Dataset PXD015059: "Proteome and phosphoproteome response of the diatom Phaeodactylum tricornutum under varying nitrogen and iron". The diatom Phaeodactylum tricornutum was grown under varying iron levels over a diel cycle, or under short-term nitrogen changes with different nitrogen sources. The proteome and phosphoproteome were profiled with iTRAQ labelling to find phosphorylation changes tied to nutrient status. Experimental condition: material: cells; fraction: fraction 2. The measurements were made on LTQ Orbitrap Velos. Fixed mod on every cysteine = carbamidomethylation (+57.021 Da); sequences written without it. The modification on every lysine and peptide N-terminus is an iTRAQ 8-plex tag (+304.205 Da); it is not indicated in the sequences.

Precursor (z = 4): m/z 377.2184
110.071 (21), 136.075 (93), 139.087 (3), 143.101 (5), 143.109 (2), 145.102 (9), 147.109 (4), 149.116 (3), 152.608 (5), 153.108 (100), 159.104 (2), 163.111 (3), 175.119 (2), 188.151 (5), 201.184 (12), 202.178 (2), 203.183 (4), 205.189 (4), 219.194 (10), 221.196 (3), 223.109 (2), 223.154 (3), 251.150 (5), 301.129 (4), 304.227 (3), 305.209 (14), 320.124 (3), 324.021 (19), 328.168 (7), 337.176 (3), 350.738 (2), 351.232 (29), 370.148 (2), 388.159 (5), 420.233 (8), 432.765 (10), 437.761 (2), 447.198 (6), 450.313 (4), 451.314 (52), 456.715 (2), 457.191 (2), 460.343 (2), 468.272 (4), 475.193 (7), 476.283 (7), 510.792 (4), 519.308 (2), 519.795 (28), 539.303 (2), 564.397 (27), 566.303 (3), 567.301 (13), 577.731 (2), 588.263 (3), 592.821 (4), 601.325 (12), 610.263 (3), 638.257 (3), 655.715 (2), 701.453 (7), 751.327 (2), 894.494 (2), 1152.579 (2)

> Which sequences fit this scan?
YSSYHIK (0.99)

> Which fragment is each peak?
imm. H: 110.071
imm. Y: 136.075
int HI-CO: 223.154
int HI: 251.150
int YH: 301.129
tag ion: 305.209
y3++: 351.232
int SYH-H2O: 370.148
int SYH: 388.159
y4++: 432.765
y1+: 451.314
b1+: 468.272
int SSYH: 475.193
y5++: 476.283
y6-H2O++: 510.792
y6++: 519.795
y2+: 564.397
y3+: 701.453